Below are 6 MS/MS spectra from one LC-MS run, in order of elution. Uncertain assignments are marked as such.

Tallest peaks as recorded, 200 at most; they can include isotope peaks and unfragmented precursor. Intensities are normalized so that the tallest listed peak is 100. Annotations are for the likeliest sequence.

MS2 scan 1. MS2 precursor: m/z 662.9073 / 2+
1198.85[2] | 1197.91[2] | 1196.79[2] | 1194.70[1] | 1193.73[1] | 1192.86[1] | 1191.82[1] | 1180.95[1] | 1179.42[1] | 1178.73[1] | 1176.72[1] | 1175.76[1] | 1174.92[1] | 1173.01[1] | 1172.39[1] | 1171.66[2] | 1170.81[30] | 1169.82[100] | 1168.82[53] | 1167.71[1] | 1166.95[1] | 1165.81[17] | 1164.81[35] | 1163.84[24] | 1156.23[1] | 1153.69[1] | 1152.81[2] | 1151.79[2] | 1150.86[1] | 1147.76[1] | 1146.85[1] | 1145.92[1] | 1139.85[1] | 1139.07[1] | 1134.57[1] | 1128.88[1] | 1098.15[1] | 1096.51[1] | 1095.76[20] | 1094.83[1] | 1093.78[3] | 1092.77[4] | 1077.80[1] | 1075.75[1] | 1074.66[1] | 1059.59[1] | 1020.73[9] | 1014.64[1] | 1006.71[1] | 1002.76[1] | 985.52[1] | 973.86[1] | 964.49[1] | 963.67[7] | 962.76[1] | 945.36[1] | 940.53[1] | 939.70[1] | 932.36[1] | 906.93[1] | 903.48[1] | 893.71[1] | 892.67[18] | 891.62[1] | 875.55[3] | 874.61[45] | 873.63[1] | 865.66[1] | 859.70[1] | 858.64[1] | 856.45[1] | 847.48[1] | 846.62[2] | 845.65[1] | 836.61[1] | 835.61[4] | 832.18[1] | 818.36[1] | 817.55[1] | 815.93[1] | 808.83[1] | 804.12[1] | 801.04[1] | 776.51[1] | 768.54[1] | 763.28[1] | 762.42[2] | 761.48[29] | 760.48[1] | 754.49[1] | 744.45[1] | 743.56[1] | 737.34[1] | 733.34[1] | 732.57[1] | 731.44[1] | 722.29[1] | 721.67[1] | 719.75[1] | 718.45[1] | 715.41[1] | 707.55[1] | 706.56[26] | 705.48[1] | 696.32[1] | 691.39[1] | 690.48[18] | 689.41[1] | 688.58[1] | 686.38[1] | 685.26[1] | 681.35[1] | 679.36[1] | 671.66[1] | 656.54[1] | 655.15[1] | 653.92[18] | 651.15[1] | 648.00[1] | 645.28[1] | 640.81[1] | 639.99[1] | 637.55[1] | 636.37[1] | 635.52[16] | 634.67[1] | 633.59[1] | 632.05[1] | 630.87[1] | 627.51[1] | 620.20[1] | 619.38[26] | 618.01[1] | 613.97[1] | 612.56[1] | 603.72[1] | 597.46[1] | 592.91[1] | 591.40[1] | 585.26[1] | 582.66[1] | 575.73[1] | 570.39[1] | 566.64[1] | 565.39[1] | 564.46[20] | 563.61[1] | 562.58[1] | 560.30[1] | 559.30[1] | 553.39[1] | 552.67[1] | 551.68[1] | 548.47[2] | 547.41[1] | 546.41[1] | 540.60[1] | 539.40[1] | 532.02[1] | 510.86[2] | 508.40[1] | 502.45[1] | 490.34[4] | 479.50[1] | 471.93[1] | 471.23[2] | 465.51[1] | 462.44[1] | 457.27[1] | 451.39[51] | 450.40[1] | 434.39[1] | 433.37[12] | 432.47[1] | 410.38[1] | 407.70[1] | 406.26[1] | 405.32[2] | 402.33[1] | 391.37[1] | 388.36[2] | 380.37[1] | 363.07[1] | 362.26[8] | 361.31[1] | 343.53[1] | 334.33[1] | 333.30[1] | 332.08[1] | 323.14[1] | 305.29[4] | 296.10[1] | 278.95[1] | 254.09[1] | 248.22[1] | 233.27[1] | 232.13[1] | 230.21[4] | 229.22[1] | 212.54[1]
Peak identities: {"451.39": "y1", "874.61": "b7", "761.48": "b6", "619.38": "b4", "706.56": "y4", "564.46": "y2", "690.48": "b5", "653.92": "precursor-H2O++", "892.67": "y6", "635.52": "y3", "433.37": "b2", "362.26": "b1", "963.67": "y7", "490.34": "b3", "835.61": "y5", "405.32": "a2", "762.42": "b6 iso1", "846.62": "a7", "620.20": "b4 iso1", "434.39": "b2 iso1", "707.55": "y4 iso1", "636.37": "y3 iso1", "893.71": "y6 iso1", "565.39": "y2 iso1", "691.39": "b5 iso1", "836.61": "y5 iso1", "363.07": "b1 iso1", "964.49": "y7 iso1"}
First choice: [+304.2071]-GAGEAAIK[+304.2071] - 0.99
Theoretical neutral mass: 1323.8007 Da; Cleavages seen: 7 of 7; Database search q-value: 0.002

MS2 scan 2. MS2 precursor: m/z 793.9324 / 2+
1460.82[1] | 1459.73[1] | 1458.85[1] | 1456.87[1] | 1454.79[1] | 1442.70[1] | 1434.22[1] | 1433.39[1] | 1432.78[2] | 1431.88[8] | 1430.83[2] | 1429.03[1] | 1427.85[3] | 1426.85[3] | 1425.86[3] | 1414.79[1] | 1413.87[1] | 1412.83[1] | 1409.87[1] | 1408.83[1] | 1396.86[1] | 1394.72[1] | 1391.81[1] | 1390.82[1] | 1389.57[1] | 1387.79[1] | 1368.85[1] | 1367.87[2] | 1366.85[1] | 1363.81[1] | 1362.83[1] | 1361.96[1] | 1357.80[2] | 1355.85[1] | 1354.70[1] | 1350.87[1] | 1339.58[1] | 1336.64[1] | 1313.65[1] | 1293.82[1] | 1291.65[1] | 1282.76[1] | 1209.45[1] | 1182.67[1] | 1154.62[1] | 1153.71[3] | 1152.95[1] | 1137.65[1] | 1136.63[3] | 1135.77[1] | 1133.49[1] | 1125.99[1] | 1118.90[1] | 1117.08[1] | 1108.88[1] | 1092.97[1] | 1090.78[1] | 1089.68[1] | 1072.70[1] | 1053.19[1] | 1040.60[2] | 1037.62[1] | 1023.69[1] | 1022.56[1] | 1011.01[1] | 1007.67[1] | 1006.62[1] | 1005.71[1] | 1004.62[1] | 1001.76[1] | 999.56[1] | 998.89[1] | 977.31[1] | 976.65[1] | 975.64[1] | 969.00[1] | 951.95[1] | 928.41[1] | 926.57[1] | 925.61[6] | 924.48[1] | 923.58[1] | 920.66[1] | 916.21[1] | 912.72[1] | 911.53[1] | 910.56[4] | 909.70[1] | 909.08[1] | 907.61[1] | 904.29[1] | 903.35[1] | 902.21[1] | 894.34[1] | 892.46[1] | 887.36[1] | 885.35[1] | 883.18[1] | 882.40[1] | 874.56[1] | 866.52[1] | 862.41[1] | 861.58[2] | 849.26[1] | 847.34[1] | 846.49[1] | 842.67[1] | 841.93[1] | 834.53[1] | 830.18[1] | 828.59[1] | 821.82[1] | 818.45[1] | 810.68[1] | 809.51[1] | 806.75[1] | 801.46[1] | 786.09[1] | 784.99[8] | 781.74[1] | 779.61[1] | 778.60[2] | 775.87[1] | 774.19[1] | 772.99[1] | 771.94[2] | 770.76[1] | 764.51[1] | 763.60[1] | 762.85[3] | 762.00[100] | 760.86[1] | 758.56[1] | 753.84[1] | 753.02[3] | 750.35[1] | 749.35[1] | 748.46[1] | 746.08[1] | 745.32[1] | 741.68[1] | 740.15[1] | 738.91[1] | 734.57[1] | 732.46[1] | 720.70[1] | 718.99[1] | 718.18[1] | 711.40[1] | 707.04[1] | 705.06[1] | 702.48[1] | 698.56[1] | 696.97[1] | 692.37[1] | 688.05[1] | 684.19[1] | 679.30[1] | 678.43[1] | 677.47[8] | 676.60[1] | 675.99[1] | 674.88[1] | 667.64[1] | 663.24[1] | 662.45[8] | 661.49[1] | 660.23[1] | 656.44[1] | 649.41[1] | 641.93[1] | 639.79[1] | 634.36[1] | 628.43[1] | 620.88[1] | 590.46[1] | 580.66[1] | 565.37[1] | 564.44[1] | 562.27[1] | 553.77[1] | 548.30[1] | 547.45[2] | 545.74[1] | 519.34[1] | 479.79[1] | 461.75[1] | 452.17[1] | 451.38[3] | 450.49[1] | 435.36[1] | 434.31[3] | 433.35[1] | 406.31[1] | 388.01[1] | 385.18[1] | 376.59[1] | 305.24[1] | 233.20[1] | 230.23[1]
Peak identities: {"784.99": "precursor-H2O++", "677.47": "y3", "662.45": "b3", "925.61": "y5", "910.56": "b5", "1153.71": "y7", "451.38": "y1", "434.31": "b1", "678.43": "y3 iso1", "911.53": "b5 iso1", "1154.62": "y7 iso1", "926.57": "y5 iso1", "435.36": "b1 iso1"}
First choice: [+304.2071]-ELDM[+15.9949]TPEK[+304.2071] - 0.95
Theoretical neutral mass: 1585.8519 Da; Cleavages seen: 4 of 7; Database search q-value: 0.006

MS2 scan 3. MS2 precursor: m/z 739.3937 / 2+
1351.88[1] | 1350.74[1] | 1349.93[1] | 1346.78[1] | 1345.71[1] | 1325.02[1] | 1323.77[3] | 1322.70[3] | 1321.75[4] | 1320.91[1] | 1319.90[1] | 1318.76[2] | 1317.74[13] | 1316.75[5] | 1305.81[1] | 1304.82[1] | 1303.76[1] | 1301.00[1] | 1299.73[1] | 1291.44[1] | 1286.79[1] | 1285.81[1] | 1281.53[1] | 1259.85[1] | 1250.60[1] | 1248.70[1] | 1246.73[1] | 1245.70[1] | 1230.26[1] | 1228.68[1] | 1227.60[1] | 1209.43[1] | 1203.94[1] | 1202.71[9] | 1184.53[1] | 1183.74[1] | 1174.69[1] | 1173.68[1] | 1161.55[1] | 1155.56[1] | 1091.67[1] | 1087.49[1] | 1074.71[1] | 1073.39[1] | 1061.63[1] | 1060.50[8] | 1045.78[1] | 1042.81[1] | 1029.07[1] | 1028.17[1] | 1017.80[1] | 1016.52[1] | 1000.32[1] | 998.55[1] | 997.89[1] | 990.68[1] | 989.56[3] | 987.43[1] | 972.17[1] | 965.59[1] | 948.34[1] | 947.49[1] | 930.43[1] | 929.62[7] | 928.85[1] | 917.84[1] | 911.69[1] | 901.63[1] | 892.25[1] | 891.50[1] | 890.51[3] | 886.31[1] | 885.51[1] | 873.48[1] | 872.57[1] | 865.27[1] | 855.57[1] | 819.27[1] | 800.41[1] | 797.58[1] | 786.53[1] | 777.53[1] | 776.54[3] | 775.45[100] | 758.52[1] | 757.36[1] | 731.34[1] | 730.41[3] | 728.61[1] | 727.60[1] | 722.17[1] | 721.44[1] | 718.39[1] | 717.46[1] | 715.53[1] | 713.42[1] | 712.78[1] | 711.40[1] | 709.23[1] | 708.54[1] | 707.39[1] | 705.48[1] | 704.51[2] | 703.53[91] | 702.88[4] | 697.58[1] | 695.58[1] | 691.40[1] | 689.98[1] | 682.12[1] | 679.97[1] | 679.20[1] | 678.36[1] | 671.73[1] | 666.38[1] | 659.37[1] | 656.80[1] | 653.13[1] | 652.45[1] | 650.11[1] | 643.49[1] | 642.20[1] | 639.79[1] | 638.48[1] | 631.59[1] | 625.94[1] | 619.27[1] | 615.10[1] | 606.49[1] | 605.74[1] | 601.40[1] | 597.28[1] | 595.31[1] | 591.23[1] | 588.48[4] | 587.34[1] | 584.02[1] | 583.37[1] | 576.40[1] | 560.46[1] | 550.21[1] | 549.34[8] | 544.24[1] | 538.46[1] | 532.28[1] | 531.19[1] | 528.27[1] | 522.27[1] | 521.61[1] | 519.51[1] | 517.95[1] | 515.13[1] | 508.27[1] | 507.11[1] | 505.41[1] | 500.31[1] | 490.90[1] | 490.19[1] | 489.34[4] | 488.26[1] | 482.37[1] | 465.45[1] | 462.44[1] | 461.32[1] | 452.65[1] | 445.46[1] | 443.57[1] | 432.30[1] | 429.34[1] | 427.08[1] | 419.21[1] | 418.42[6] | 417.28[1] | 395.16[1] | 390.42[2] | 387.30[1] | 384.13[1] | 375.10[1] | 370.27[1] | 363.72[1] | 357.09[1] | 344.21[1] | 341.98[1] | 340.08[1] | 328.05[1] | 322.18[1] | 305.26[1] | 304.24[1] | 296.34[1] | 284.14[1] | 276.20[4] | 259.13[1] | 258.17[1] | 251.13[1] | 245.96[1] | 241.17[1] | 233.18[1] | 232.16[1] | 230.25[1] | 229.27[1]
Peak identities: {"775.45": "y7", "703.53": "b4", "1202.71": "b9", "1060.50": "y10", "418.42": "b1", "588.48": "b3", "276.20": "y2", "489.34": "b2", "730.41": "precursor-H2O++", "890.51": "y8", "776.54": "y7 iso1", "989.56": "y9", "390.42": "a1", "704.51": "b4 iso1", "1061.63": "y10 iso1", "891.50": "y8 iso1", "490.19": "b2 iso1", "990.68": "y9 iso1"}
First choice: [+304.2071]-IAVDPDTGETR - 0.95
Theoretical neutral mass: 1476.7745 Da; Cleavages seen: 5 of 10; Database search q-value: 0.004

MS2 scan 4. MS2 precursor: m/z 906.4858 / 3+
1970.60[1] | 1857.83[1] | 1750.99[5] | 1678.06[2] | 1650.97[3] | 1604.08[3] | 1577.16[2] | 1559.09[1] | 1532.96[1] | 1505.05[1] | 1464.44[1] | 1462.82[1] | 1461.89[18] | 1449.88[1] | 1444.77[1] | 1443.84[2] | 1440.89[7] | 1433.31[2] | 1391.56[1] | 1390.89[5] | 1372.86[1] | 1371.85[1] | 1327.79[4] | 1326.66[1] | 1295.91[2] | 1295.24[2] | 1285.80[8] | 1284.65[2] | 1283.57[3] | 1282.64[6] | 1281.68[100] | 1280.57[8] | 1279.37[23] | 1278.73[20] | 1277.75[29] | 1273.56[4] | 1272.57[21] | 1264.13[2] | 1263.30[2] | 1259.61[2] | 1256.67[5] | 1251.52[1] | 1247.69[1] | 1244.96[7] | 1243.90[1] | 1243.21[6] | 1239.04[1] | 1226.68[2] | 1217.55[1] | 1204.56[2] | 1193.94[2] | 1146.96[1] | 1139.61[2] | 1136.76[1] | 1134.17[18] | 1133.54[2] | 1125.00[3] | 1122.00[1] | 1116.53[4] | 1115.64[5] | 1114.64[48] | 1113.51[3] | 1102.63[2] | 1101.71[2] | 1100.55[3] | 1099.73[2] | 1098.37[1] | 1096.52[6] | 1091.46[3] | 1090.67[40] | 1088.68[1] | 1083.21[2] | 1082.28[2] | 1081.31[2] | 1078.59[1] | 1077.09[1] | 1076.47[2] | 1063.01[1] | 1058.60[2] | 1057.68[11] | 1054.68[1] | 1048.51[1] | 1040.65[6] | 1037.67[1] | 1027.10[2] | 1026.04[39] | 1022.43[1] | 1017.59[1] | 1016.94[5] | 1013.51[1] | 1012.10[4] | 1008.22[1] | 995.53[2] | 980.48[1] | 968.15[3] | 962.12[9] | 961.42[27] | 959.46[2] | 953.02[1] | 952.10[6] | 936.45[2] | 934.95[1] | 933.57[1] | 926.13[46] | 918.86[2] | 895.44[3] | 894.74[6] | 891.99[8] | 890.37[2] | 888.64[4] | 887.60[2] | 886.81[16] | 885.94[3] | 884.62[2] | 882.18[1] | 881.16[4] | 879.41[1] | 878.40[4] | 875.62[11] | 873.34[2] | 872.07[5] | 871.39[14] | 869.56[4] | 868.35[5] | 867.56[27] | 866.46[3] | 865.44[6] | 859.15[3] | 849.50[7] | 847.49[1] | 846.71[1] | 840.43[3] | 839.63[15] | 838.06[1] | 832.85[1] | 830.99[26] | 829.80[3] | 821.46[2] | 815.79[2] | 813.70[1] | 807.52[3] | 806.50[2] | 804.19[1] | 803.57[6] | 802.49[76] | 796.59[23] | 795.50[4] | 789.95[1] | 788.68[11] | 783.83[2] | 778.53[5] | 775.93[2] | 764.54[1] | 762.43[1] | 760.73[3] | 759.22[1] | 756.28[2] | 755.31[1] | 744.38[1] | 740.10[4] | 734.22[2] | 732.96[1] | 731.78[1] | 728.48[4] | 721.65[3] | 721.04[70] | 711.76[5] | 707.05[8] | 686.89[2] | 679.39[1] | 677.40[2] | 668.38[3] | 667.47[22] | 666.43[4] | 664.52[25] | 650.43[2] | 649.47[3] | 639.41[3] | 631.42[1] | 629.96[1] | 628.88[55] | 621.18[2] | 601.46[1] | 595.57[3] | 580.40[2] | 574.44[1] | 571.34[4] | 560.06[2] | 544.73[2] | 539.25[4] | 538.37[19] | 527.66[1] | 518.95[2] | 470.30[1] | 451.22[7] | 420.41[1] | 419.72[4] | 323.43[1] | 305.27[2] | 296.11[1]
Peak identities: -
First choice: not identified

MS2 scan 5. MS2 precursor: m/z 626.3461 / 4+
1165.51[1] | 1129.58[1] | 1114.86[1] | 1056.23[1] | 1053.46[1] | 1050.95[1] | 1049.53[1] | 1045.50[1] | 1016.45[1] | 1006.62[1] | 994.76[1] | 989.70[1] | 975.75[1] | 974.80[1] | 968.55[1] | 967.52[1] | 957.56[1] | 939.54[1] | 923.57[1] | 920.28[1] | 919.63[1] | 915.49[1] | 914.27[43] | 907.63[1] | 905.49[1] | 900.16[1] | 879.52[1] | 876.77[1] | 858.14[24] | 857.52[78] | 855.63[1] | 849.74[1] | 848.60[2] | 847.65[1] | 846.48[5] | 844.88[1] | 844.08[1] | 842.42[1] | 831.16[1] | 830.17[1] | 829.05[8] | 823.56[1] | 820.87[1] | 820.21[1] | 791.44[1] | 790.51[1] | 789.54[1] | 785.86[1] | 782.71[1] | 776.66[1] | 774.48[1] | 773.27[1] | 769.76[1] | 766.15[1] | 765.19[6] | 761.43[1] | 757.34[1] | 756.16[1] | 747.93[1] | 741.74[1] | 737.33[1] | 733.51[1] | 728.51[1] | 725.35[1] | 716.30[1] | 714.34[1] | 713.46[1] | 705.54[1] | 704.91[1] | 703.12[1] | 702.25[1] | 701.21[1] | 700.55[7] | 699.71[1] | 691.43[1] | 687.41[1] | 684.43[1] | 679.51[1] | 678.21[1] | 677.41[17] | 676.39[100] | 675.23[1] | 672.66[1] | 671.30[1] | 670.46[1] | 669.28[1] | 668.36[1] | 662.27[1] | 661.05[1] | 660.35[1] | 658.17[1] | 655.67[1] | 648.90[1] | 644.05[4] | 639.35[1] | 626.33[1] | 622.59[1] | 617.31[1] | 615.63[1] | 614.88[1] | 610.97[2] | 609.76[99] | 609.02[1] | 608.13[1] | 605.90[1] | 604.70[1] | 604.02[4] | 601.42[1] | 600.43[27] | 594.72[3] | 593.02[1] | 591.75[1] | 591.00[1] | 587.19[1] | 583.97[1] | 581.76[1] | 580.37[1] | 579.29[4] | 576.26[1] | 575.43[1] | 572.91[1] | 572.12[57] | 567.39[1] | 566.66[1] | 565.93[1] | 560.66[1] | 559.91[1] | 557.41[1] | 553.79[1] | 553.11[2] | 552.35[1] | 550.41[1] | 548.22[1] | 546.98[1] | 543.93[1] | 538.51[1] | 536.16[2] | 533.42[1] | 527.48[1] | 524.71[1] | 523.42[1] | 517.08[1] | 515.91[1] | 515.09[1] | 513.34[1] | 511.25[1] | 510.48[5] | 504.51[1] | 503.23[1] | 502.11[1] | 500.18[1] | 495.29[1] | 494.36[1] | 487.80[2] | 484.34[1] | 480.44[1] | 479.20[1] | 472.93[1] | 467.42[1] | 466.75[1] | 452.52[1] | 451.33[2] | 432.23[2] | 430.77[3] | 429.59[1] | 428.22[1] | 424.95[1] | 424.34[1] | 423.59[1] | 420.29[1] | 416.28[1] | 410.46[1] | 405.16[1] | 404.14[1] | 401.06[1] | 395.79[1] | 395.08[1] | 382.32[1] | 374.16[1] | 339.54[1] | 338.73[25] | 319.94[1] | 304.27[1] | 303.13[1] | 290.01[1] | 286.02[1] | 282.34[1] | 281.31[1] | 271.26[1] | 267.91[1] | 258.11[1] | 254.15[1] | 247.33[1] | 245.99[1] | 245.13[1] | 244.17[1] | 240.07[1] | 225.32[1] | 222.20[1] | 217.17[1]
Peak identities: {"676.39": "y5", "857.52": "b13++", "914.27": "b14++", "338.73": "y5++", "677.41": "y5 iso1", "829.05": "b12++", "700.55": "b10++", "846.48": "y7", "579.29": "y4", "644.05": "b9++", "430.77": "b5++", "536.16": "b7++", "432.23": "y3", "580.37": "y4 iso1", "847.65": "y7 iso1"}
First choice: [+304.2071]-TANRIPLSELEQGIPFEQR - 0.99
Theoretical neutral mass: 2501.3563 Da; Cleavages seen: 9 of 18; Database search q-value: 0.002

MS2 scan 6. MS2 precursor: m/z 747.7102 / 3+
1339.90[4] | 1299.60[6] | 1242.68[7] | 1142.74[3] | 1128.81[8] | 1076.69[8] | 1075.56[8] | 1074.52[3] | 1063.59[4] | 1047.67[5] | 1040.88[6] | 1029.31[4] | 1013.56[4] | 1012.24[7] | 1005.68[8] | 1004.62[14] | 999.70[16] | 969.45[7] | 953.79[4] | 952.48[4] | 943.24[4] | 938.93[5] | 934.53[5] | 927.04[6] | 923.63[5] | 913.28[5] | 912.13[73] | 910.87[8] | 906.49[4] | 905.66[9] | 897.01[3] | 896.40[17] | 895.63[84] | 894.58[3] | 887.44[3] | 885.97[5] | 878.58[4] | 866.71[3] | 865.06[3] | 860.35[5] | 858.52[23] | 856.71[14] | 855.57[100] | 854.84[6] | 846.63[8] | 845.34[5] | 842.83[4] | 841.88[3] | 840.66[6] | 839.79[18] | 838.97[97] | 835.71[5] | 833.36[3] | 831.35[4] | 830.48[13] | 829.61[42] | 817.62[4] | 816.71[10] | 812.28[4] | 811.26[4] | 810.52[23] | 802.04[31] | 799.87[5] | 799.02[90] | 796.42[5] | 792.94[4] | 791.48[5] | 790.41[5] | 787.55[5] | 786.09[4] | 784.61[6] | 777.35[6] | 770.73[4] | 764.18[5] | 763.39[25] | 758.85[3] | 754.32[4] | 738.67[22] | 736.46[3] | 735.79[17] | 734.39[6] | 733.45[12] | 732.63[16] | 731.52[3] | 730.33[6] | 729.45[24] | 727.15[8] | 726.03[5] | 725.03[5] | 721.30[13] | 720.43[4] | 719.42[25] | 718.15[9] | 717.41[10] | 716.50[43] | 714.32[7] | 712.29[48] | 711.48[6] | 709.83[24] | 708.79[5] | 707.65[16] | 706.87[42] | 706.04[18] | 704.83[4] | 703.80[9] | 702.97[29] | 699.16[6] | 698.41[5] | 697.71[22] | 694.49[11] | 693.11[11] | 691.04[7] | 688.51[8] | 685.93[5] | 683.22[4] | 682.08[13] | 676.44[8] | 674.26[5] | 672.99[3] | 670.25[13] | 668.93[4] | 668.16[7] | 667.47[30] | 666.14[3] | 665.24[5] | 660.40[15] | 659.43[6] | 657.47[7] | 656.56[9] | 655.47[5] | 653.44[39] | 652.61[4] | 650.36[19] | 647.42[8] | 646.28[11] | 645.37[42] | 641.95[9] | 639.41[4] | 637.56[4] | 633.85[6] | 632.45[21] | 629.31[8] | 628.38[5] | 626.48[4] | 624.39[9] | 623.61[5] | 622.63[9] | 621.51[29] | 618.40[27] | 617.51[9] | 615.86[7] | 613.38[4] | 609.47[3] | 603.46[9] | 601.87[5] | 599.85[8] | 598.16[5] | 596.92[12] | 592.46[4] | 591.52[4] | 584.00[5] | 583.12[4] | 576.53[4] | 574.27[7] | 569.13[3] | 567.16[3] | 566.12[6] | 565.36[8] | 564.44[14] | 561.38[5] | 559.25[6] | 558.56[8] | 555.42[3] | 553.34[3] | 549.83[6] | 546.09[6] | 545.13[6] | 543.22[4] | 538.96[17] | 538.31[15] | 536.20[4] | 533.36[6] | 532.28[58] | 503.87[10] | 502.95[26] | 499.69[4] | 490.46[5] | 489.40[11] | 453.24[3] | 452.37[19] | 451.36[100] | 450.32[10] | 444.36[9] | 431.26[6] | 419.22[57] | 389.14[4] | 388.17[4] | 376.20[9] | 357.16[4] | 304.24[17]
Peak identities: -
First choice: no peptide assigned

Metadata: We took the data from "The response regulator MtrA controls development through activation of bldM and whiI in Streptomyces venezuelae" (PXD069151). This sample is of Streptomyces venezuelae origin. The study asks how the response regulator MtrA controls development in Streptomyces venezuelae, whose deletion mutant is bald on R2YE but sporulates on MYM agar. Wild-type and mtrA deletion strains were grown on MYM or R2YE (without glucose) agar and compared by TMT-multiplexed proteomics. Mycelium from 5-day agar colonies lysed (SDS, French press, boiling), methanol/chloroform precipitated, trypsin digested, TMT16plex (12 channels) labelled, pooled, high-pH reversed-phase fractionated, analysed on Orbitrap Eclipse with RTS. Digest: trypsin. Instrument used: Orbitrap Eclipse. Fragmentation used: CID. Fragment masses are of low resolution, good to about 0.5 m/z.